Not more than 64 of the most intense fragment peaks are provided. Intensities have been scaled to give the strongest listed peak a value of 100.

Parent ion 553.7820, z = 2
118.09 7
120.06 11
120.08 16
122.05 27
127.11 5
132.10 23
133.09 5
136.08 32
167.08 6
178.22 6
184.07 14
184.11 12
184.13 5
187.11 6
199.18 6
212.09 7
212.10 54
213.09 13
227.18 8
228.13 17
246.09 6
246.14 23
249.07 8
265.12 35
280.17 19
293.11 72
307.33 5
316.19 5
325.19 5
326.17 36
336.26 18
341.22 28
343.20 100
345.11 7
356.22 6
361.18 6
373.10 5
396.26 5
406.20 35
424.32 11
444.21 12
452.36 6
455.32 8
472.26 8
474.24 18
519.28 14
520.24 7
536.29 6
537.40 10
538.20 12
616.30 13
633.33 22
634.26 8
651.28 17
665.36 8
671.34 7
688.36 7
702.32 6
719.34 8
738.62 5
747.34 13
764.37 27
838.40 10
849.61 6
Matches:
1. YEILNMPNL - 0.99
Molecular formula: C50H79N11O15S; Calculated mass: 1105.5478 Da; Share of listed intensity explained: 63%; Protein match: Immunoglobulin G-binding protein A (spa, P38507); Species: Staphylococcus aureus
Interpreted peaks:
- 132.10: y1
- 136.08: imm(Y)
- 184.11: internal PN-CO
- 199.18: internal IL-CO
- 212.10: internal PN
- 227.18: internal IL
- 228.13: y2-H2O
- 246.09: internal NM
- 246.14: y2
- 265.12: a2
- 293.11: b2
- 325.19: y3-H2O
- 326.17: y3-NH3
- 341.22: internal ILN
- 343.20: y3
- 356.22: internal EIL
- 406.20: b3
- 472.26: internal ILNM
- 474.24: y4
- 519.28: b4
- 616.30: b5-NH3
- 633.33: b5
- 747.34: b6-NH3
- 764.37: b6

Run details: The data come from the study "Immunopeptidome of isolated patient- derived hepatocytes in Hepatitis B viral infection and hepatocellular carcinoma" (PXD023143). The sample originates from Homo sapiens. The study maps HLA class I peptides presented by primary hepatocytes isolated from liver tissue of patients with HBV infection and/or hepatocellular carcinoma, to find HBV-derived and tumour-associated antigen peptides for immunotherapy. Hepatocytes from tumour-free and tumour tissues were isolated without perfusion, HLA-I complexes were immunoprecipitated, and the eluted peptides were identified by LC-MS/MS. Sample conditions: extract: HLA-I bound peptides (immunoprecipitation). Protease digestion: not performed. Instrument: Orbitrap Fusion Lumos; fragmentation: HCD.